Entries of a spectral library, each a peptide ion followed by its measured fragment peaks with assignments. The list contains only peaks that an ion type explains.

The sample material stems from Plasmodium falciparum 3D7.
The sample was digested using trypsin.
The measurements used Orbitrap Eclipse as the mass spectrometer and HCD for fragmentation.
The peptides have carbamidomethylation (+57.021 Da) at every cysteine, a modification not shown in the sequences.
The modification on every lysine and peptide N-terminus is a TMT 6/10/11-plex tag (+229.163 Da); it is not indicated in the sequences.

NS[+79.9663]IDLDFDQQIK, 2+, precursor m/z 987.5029
120.081 5 imm F
229.118 3 internal ID
230.170 100 whole tag
263.103 3 internal DF
316.218 13 a1
344.145 3 internal DLD
344.213 34 b1
376.276 57 y1
413.235 48 b2-H3PO4
483.217 3 a2
489.360 26 y2
526.319 17 b3-H3PO4
600.392 6 y3-NH3
617.419 10 y3
641.346 34 b4-H3PO4
727.467 5 y4-H2O
728.451 13 y4-NH3
739.323 7 b4
745.477 25 y4
754.430 5 b5-H3PO4
860.504 7 y5
869.457 24 b6-H3PO4
938.515 20 parent-H3PO4^2+
967.433 5 b6
1007.572 14 y6
1016.526 4 b7-H3PO4
1122.598 6 y7
1131.552 19 b8-H3PO4
1235.683 10 y8
1259.613 5 b9-H3PO4
1350.710 6 y9
1387.669 7 b10-H3PO4
Confidence: 0.99

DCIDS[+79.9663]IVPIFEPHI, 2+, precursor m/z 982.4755
110.071 49 imm H
120.081 16 imm F
230.170 68 whole tag
251.150 8 y2-H2O
269.161 100 y2
317.202 5 a1
345.197 32 b1
346.151 7 internal EPH-H2O
348.203 8 y3-H2O
358.212 15 internal PIF
364.162 9 internal EPH
366.214 68 y3
477.233 10 a2
477.246 7 y4-H2O
487.255 9 internal PIFE
505.228 32 b2
590.317 14 a3
618.312 15 b3
733.339 49 b4
802.360 69 b5-H3PO4
915.444 64 b6-H3PO4
1014.511 40 b7-H3PO4
1015.514 51 b7-H3PO4 isotope
1112.487 13 b7
Confidence: 0.99

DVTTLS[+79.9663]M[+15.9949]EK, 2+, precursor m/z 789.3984
230.170 100 whole tag
317.202 6 a1
345.197 52 b1
376.276 32 y1
416.271 20 a2
444.265 23 b2
505.319 10 y2
517.318 4 a3
527.303 4 b3-H2O
545.313 19 b3
588.355 9 y3-CH4SO
618.366 7 a4
628.350 9 b4-H2O
646.361 20 b4
731.450 4 a5
740.408 14 parent-H3PO4^2+
741.434 4 b5-H2O
759.445 8 b5
828.465 7 b6-H3PO4
Confidence: 0.99

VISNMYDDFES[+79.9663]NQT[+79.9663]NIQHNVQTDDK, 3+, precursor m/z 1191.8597
110.071 19 imm H
120.081 8 imm F
136.076 9 imm Y
202.082 4 internal SN
230.170 100 whole tag
252.109 11 internal HN
266.125 3 internal QH
301.244 27 a1
329.239 46 b1
351.178 4 internal HNV
376.276 50 y1
380.168 3 internal QHN
394.125 3 internal YDD
414.328 4 a2
442.323 23 b2
479.236 3 internal QHNV
491.303 22 y2
529.355 13 b3
606.330 8 y3
615.403 4 a4
625.387 4 b4-H2O
643.398 25 b4
707.378 13 y4
746.444 7 a5
774.439 17 b5
817.425 4 y5-H2O
818.413 6 y5-NH3
835.436 12 y5
909.507 3 a6
934.504 9 y6
937.502 6 b6
1031.521 3 y7-NH3
1048.547 11 y7
1052.529 12 b7
1150.537 3 b8-NH3
1167.555 19 b8
1185.604 5 y8
1314.628 4 b9
1315.628 5 b9 isotope
Confidence: 0.99